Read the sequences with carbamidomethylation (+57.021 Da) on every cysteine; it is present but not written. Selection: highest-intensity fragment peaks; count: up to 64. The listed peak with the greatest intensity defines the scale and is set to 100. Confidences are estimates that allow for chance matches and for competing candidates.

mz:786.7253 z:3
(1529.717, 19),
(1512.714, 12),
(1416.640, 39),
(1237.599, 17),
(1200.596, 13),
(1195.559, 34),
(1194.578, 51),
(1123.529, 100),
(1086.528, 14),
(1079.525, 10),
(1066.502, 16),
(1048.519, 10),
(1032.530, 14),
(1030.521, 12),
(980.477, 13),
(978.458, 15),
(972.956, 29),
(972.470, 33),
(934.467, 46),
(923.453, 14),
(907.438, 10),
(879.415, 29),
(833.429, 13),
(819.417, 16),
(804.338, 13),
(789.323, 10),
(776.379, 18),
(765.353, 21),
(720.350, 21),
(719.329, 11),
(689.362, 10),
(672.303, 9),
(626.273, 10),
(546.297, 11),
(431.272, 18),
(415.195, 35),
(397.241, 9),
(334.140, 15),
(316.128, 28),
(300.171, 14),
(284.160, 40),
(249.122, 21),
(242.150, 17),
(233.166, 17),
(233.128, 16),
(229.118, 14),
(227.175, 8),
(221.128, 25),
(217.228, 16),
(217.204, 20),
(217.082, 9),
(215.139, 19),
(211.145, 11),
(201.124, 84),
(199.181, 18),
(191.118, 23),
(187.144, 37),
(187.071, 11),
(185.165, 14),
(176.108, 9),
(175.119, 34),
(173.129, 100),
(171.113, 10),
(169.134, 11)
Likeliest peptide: TVTIWEVINSEYFTEDQRK
Match confidence: 0.99
Formula: C106H160N26O35
Monoisotopic mass: 2357.1539 Da
Error: +0.1 ppm
Cleavages seen: 10 of 18
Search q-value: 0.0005
Protein: Plectin (pleca, A0A8M9P1W1)
Protein positions: 3129-3147
Stretches of unproven order: T1-V2, T3-I4, E6-V7, N9-E11, T14-E15, Q17-K19
Ion assignments:
(1529.717, 19) y12,
(1512.714, 12) y12-NH3,
(1416.640, 39) y11,
(1237.599, 17) ?,
(1200.596, 13) ?,
(1195.559, 34) ?,
(1194.578, 51) ?,
(1123.529, 100) ?,
(1086.528, 14) y8,
(1079.525, 10) y17++,
(1066.502, 16) ?,
(1048.519, 10) ?,
(1032.530, 14) ?,
(1030.521, 12) ?,
(980.477, 13) ?,
(978.458, 15) ?,
(972.956, 29) ?,
(972.470, 33) y15++,
(934.467, 46) ?,
(923.453, 14) y7,
(907.438, 10) ?,
(879.415, 29) y14++,
(833.429, 13) ?,
(819.417, 16) ?,
(804.338, 13) ?,
(789.323, 10) ?,
(776.379, 18) y6,
(765.353, 21) y12++,
(720.350, 21) ?,
(719.329, 11) ?,
(689.362, 10) ?,
(672.303, 9) ?,
(626.273, 10) ?,
(546.297, 11) y4,
(431.272, 18) y3,
(415.195, 35) WEV internal,
(397.241, 9) b4-H2O,
(334.140, 15) ?,
(316.128, 28) ?,
(300.171, 14) ?,
(284.160, 40) b3-H2O,
(249.122, 21) ?,
(242.150, 17) ?,
(233.166, 17) ?,
(233.128, 16) ?,
(229.118, 14) ?,
(227.175, 8) ?,
(221.128, 25) ?,
(217.228, 16) ?,
(217.204, 20) ?,
(217.082, 9) ?,
(215.139, 19) ?,
(211.145, 11) ?,
(201.124, 84) b2,
(199.181, 18) ?,
(191.118, 23) ?,
(187.144, 37) ?,
(187.071, 11) ?,
(185.165, 14) ?,
(176.108, 9) ?,
(175.119, 34) ?,
(173.129, 100) a2,
(171.113, 10) ?,
(169.134, 11) ?

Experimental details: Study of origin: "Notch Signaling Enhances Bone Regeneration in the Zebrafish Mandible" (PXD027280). The sample derives from Danio rerio. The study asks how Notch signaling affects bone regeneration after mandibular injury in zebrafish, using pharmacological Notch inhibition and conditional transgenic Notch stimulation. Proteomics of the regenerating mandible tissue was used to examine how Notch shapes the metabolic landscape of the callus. Experimental condition: material: regenerating mandible tissue. The proteins underwent trypsin digestion. The mass spectrometer used for acquisition was Q Exactive HF. The software merged each recognised isotope cluster into one peak at charge 1.